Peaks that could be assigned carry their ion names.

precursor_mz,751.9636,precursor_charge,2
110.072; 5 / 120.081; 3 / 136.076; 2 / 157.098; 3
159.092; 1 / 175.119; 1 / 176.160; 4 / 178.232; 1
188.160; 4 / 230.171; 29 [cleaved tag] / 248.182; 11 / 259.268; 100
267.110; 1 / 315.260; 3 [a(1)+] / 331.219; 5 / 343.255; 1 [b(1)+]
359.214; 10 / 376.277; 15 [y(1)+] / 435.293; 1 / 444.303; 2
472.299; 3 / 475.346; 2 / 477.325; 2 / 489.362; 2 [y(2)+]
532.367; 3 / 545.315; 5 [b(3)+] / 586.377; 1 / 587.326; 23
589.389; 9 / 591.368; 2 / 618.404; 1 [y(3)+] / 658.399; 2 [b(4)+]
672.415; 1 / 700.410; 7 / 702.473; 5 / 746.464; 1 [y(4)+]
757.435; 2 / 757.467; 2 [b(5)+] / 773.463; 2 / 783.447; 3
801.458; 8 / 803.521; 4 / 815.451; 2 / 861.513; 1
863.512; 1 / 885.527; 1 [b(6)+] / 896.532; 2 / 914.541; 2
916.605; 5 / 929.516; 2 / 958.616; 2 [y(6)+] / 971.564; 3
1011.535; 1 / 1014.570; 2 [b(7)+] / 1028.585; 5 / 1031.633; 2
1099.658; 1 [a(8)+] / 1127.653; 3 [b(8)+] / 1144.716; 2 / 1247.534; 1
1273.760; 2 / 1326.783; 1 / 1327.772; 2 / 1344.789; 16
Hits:
* (+229.16)-ISDLVQEIK(+229.16) (90%)
Error: +0.3 ppm; Intensity explained: 20%; Bonds covered: 7 of 8; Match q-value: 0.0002; From protein: Arginine-binding extracellular protein ArtP (artP, P54535); Species: Bacillus subtilis; Neutral mass: 1501.913 Da

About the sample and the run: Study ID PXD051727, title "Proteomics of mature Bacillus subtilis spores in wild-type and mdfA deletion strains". Source species: Bacillus subtilis PY79. Recorded for this sample: strain: PY79; material: mature spores; extract: high pH reversed-phase peptide fraction; fraction: 4. The digesting enzyme was trypsin. Data were collected on Orbitrap Fusion.